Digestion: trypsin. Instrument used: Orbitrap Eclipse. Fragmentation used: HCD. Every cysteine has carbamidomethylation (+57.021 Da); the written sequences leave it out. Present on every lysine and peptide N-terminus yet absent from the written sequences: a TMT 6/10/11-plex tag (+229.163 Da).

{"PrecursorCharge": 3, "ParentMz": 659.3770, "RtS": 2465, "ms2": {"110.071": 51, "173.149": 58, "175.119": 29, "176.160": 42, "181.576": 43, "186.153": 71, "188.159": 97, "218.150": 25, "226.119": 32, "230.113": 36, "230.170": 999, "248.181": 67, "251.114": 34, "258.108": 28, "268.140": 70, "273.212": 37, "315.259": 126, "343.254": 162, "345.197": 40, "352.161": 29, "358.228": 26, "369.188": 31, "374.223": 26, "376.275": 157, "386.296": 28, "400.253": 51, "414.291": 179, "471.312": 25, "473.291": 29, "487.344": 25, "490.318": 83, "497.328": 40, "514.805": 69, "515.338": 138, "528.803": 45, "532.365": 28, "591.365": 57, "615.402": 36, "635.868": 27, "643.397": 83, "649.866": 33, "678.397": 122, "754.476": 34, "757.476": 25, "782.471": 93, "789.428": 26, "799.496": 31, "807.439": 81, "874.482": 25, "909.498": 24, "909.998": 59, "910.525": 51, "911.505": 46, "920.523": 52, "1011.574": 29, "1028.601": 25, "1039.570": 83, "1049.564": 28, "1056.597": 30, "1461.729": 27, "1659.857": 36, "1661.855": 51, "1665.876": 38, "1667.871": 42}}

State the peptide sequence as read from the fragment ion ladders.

Precursor record: m/z 659.3770 | charge 3+ | neutral mass 1975.109 Da.

Series: y; read from: C-terminus; start: water plus a proton (19.018):
y1 376.275: +357.257 = K(+229.16)
y2 490.318: +114.043 = N
y3 591.365: +101.047 = T
y4 678.397: +87.032 = S
y5 807.439: +129.042 = E
y6 920.523: +113.084 = L/I
y7 1049.564: +129.041 = E
Taking the last y ion from MH+ leaves 926.55 = unidentified residues

Reading from the N-terminal end, the b series starts at a proton (1.007):
b1 343.254: +342.247 = L/I with the terminal +229.16
b2 414.291: +71.037 = A
b3 515.338: +101.047 = T
b4 643.397: +128.059 = Q
b5 799.496: +156.099 = R
b7 1056.597: +257.101 = possibly A + W, or C(+57.02) + P, or E + Q

From b 799.496, y 1049.564 and the neutral mass: 128.06 = Q

This spectrum was matched to LATQRQEIESTNK, which has a computed mass of 1975.110 Da. These steps cannot tell L from I.

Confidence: almost certain, 99%
Peak identities:
m/z 230.113: TQ internal
m/z 230.170: cleaved tag
m/z 258.108: QE internal
m/z 315.259: a1
m/z 343.254: b1
m/z 376.275: y1
m/z 386.296: a2
m/z 400.253: b5(2+)
m/z 414.291: b2
m/z 473.291: y2-17
m/z 487.344: a3
m/z 490.318: y2
m/z 497.328: b3-18
m/z 515.338: b3
m/z 528.803: b7(2+)
m/z 591.365: y3
m/z 615.402: a4
m/z 643.397: b4
m/z 649.866: b9(2+)
m/z 678.397: y4
m/z 782.471: b5-17
m/z 789.428: y5-18
m/z 799.496: b5
m/z 807.439: y5
m/z 910.525: b6-17
m/z 920.523: y6
m/z 1028.601: a7
m/z 1039.570: b7-17
m/z 1049.564: y7
m/z 1056.597: b7